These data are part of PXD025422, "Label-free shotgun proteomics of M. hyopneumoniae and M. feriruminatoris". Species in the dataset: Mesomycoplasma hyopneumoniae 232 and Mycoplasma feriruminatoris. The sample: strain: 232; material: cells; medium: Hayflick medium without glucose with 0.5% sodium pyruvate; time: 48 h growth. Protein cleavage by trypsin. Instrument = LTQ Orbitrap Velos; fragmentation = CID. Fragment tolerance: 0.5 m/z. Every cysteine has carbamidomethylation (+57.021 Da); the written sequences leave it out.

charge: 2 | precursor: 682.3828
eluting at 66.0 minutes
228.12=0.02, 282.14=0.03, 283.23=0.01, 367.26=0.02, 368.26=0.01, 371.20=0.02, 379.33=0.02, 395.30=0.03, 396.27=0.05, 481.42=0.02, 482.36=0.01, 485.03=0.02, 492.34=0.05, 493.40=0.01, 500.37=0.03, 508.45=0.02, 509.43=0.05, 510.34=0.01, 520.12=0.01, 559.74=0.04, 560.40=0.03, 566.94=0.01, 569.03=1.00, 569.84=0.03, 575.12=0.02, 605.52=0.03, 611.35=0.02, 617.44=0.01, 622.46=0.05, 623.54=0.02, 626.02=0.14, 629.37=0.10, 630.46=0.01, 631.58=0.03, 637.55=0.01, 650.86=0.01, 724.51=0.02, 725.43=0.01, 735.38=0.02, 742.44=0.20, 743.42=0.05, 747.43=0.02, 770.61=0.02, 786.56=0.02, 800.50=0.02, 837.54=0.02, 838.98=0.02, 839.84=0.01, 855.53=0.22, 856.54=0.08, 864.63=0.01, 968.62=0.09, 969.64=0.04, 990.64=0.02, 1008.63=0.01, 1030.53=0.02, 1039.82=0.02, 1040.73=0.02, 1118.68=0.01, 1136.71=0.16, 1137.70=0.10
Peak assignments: {"y4": 500.37, "y5 +E": 629.37, "y6 +I": 742.44, "y7 +I": 855.53, "y8 +L": 968.62, "y8++": 485.03, "y10 +PA": 1136.71, "y10++": 569.03, "y11++ +N": 626.02, "b2 +IN": 228.12, "b4 +PA": 396.27, "b5 +L": 509.43, "b6 +I": 622.46, "b5-NH3": 492.34, "b6-NH3": 605.52, "b5-NH3 M+1": 493.40, "b5 M+1": 510.34, "b6 M+1": 623.54, "y5 M+1": 630.46, "y6 M+1": 743.42, "y7 M+1": 856.54, "y8 M+1": 969.64, "y10 M+1": 1137.70}
Candidates: {"INPALIIEESHK": "99%"}
Explained intensity: 78%
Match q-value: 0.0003
Order not fixed by the main ion series: P3-A4, E9-K12